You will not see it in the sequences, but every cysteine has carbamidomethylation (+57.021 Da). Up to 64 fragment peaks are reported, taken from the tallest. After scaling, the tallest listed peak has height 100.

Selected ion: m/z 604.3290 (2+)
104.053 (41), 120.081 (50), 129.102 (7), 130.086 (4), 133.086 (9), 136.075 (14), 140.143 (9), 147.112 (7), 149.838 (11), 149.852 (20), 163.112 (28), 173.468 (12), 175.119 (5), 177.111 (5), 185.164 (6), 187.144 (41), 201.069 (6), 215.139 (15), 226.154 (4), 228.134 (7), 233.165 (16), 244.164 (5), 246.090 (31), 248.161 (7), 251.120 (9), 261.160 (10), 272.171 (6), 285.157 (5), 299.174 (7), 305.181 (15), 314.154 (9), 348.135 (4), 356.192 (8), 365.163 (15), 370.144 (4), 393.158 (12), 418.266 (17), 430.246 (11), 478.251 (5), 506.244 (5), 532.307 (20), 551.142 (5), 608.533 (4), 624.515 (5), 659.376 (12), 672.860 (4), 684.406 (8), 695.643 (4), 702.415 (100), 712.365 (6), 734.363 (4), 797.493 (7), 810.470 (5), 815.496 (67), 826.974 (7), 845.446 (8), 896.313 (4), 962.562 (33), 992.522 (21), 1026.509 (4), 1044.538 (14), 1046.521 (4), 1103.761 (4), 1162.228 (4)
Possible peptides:
#1 GGMFLVANLGTK 99%
Mass error: +0.3 ppm; Explained intensity: 58%; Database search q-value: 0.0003; Organism: Mus musculus; Precursor neutral mass: 1206.643 Da; Residues the ladder does not order: G1-M3, V6-A7
Fragment matches: 147.112 y1 | 248.161 y2 | 305.181 y3 | 418.266 y4 | 532.307 y5 | 702.415 y7 | 815.496 y8 | 962.562 y9 | 246.090 b3 | 393.158 b4 | 506.244 b5 | 129.102 y1-H2O | 130.086 y1-NH3 | 684.406 y7-H2O | 797.493 y8-H2O | 365.163 a4 | 228.134 NL internal | 233.165 FL-CO internal | 261.160 FL internal | 285.157 VAN internal | 356.192 ANLG internal | 104.053 imm M | 120.081 imm F

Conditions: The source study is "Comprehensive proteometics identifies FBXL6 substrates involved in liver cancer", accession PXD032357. Sample species: Mus musculus. Proteins were subjected to digestion with trypsin. Measured on Orbitrap Fusion (HCD).